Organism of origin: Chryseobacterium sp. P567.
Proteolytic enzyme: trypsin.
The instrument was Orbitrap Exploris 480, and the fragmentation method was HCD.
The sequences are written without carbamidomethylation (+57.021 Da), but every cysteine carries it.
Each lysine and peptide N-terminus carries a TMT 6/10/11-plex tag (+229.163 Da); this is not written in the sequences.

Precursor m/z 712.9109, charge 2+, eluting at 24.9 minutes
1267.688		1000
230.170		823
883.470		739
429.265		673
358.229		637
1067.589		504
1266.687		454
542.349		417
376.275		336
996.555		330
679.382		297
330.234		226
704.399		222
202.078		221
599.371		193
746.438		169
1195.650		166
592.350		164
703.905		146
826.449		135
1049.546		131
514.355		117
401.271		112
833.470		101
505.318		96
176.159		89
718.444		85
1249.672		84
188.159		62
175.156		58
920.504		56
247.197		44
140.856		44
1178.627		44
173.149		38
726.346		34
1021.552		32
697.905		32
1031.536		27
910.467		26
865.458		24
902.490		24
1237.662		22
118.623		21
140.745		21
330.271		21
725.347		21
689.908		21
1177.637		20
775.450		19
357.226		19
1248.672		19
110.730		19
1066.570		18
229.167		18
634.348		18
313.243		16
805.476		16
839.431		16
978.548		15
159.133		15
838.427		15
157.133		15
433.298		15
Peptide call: QAIGFSSEK (0.99)
Mods: only the fixed ones
Formula: C58[13C]8H107N13[15N]2O19
Mass error: -0.3 ppm
Share of listed intensity explained: 71%
Bond coverage: 8 of 8
Precursor neutral mass: 1423.807 Da
Order not fixed by the main ion series: none
Fragment assignments: {"376.275": "y(1) +K", "505.318": "y(2) +E", "592.350": "y(3) +S", "679.382": "y(4) +S", "826.449": "y(5) +F", "883.470": "y(6) +G", "996.555": "y(7) +I", "1067.589": "y(8) +A", "358.229": "b(1) +Q", "429.265": "b(2) +A", "542.349": "b(3) +I", "599.371": "b(4) +G", "746.438": "b(5) +F", "833.470": "b(6) +S", "920.504": "b(7) +S", "1049.546": "b(8) +E", "865.458": "y(6)-H2O", "978.548": "y(7)-H2O", "902.490": "b(7)-H2O", "1031.536": "b(8)-H2O", "330.234": "a(1)", "401.271": "a(2)", "514.355": "a(3)", "718.444": "a(5)", "805.476": "a(6)", "1021.552": "a(8)", "703.905": "p-H2O++", "704.399": "p-NH3++", "230.170": "cleaved tag"}